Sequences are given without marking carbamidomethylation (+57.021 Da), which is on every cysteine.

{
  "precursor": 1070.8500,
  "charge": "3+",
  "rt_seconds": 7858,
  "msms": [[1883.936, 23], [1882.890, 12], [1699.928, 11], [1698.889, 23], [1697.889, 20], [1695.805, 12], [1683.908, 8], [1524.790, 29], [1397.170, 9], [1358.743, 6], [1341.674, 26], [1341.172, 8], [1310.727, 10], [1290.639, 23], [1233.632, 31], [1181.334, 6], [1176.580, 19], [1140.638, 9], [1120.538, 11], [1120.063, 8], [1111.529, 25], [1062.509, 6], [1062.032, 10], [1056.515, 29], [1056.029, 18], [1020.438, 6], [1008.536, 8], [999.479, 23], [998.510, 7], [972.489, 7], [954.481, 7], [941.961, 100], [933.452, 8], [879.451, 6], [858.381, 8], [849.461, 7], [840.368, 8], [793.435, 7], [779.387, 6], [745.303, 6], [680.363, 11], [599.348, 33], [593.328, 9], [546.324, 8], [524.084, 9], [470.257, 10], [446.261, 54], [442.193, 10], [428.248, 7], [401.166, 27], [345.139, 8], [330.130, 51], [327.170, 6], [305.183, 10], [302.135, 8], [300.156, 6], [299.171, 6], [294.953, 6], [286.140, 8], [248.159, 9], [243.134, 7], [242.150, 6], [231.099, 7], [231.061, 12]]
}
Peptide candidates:
* DDVAQTDLLQIDPNFGSKEDFDSLLQSAK at M+1: 0.65
* DDVAQTDLLQ(deam)IDPNFGSKEDFDSLLQSAK: 0.25
Measured neutral mass: 3209.528 Da (M+1 peak)
Fragment annotation under the best match: b_2+ 231.061 | internal-LQ 242.150 | internal-DVA 286.140 | internal-VAQ 299.171 | a_3+ 302.135 | y_3+ 305.183 | b_3+ 330.130 | internal-QTD 345.139 | b_4+ 401.166 | internal-DLLQ 470.257 | y_5+ 546.324 | b_7+ 745.303 | b_8-H2O+ 840.368 | b_8+ 858.381 | y_17-NH3++ 933.452 | y_17++ 941.961 | y_18++ 999.479 | y_9+ 1008.536 | y_19++ 1056.029 | y_20-NH3++ 1111.529 | y_20++ 1120.063 | y_21++ 1176.580 | y_23++ 1290.639 | y_24++ 1341.172 | y_24++ 13C 1341.674 | y_17+ 1882.890

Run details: In terms of species, the sample is from Homo sapiens. Experimental condition: material: erythroid cells differentiated from umbilical cord blood; fraction: SCX fraction 4; method: label-free, Q Exactive. Digestion was done with trypsin. Precursor fragmentation: HCD.